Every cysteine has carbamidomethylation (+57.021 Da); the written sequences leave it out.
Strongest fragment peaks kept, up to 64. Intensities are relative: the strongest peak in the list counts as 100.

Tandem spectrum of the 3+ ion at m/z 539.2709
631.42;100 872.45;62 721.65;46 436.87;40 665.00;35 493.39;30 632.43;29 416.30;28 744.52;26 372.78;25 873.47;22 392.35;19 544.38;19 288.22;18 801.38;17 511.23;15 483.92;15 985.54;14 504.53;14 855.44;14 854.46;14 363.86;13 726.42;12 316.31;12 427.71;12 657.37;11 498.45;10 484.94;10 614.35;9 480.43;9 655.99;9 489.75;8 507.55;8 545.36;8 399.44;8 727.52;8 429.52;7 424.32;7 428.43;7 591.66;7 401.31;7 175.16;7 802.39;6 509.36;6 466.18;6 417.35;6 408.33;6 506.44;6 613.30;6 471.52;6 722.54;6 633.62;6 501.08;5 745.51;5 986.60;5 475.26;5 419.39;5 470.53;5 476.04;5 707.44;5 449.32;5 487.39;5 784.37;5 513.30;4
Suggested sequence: SPENTQSGALSQQIR
ID confidence: confident
Modified residues: none
Molecular formula: C65H110N22O26
Precursor error: -3.3 ppm
Share of listed intensity explained: 78%
Bond coverage: 8 of 14
Source protein: Large ribosomal subunit protein uL22 (rplV, Q601K9)
Stretches of unproven order: S1-Q6, S7-G8
Fragment matches: y1 at 175.16; y2 at 288.22; y5++ at 316.31; b7++ or y6++ at 372.78; b8-H2O++ at 392.35; b8++ at 401.31; y7++ at 408.33; y3 at 416.30; y3 M+1 at 417.35; b9-H2O++ or y8-H2O++ at 427.71; b9++ or y8++ at 436.87; y9++ at 480.43; b10++ at 493.39; b5-H2O at 511.23; y4 at 544.38; y4 M+1 at 545.36; y5-H2O at 613.30; y5-NH3 at 614.35; y5 at 631.42; y5 M+1 at 632.43; b13-H2O++ at 655.99; b6 at 657.37; b13++ at 665.00; y13-H2O++ at 707.44; b14++ at 721.65; y6-H2O or b7-H2O at 726.42; y6 at 744.52; y6 M+1 at 745.51; b8-NH3 at 784.37; b8 at 801.38; b8 M+1 at 802.39; b9-H2O at 854.46; b9-NH3 or y8-NH3 at 855.44; b9 at 872.45; b9 M+1 at 873.47; b10 at 985.54; b10 M+1 at 986.60

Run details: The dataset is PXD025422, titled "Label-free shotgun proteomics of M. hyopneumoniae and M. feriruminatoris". Species listed for the study: Mesomycoplasma hyopneumoniae 232 and Mycoplasma feriruminatoris. Recorded for this sample: strain: 232; material: cells; medium: Hayflick medium without glucose with 0.5% sodium pyruvate; time: 48 h growth. Proteolysis was carried out with trypsin. Instrument: LTQ Orbitrap Velos (fragmentation by CID). The fragment scans are low resolution (about ±0.5 m/z).